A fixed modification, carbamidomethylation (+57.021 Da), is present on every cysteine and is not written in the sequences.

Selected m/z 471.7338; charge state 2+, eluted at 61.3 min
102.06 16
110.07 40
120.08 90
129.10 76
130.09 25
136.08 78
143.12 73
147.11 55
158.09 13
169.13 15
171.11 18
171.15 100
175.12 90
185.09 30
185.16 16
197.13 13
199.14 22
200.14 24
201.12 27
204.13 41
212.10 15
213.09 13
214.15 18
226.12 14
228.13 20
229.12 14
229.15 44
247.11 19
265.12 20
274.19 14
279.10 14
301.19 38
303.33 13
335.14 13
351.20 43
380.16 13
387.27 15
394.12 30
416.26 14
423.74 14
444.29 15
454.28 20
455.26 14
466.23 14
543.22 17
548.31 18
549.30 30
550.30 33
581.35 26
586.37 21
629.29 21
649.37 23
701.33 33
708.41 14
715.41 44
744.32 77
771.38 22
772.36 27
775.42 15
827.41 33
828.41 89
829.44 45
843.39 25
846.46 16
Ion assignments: [(147.11, "y(1) +K"), (204.13, "y(2) +G"), (351.20, "y(3) +F"), (466.23, "y(4) +D"), (629.29, "y(5) +Y"), (744.32, "y(6) +D"), (843.39, "y(7) +V"), (199.14, "b(2) +VV"), (129.10, "y(1)-H2O"), (130.09, "y(1)-NH3"), (171.15, "a(2)"), (394.12, "int. DYD"), (120.08, "imm(F)"), (136.08, "imm(Y)")]
Candidates:
1. VVDYDFGK (very strong, 99%)
Modified residues: none
Formula: C44H63N9O14
Calculated mass: 941.4494 Da
Intensity explained: 36%
Cleavages seen: 7 of 7
Measured neutral mass: 941.453 Da

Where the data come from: The protease here was trypsin. Fragmentation used: HCD.